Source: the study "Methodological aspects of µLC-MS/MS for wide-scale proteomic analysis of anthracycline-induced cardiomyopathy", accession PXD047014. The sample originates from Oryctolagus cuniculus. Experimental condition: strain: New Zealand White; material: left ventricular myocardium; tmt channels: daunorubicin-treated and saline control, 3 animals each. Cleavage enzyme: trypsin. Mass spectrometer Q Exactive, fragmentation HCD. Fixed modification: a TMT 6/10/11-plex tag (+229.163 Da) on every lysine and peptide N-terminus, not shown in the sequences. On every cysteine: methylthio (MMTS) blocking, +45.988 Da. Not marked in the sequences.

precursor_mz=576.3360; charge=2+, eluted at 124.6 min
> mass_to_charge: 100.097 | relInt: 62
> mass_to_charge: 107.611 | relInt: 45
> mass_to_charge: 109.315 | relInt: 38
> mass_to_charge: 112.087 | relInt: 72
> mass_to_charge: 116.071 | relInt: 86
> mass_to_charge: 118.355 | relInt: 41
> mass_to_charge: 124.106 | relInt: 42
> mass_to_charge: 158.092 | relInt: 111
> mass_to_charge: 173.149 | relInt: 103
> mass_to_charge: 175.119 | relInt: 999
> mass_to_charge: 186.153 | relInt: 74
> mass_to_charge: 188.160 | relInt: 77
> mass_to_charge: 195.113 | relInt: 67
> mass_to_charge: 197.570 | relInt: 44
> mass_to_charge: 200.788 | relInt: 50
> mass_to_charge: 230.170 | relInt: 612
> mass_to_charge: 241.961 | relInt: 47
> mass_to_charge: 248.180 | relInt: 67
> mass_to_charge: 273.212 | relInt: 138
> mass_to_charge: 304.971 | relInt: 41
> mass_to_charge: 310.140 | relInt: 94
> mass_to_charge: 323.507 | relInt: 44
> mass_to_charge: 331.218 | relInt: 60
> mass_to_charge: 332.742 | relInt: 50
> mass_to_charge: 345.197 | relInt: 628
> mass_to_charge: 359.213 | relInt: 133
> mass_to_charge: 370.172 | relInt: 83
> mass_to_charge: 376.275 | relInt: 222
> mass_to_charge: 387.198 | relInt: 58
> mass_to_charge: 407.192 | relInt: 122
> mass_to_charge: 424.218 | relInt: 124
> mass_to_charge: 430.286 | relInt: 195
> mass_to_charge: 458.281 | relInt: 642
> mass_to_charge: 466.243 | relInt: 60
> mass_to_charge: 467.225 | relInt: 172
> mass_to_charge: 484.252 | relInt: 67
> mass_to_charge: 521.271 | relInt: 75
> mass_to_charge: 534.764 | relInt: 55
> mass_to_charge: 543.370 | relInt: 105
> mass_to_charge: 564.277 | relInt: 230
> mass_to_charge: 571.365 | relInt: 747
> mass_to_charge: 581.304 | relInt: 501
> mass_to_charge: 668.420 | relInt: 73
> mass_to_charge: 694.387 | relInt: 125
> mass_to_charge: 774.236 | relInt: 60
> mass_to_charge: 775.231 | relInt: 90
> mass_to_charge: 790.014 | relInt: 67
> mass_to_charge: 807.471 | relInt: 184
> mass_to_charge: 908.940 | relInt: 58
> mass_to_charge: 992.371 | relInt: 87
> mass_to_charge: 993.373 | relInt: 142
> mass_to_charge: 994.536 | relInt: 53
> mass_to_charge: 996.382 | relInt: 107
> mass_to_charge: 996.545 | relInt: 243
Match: DLLPPPDR
Confidence: confident, 99%
Other contenders: -
Mods: only the fixed ones; Monoisotopic mass: 1150.6549 Da; Matched intensity: 69%; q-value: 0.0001; Precursor neutral mass: 1150.657 Da; Order not fixed by the main ion series: P6-D7
Peaks accounted for: {"imm. R-NH3": 112.09, "y1-NH3": 158.09, "y1": 175.12, "int PP": 195.11, "whole tag": 230.17, "int PPD": 310.14, "b1": 345.20, "y3-NH3": 370.17, "y3": 387.20, "int PPPD": 407.19, "a2": 430.29, "b2": 458.28, "y4-H2O": 466.24, "y4-NH3": 467.23, "y4": 484.25, "a3": 543.37, "y5-NH3": 564.28, "b3": 571.37, "y5": 581.30, "b4": 668.42, "y6": 694.39, "y7": 807.47}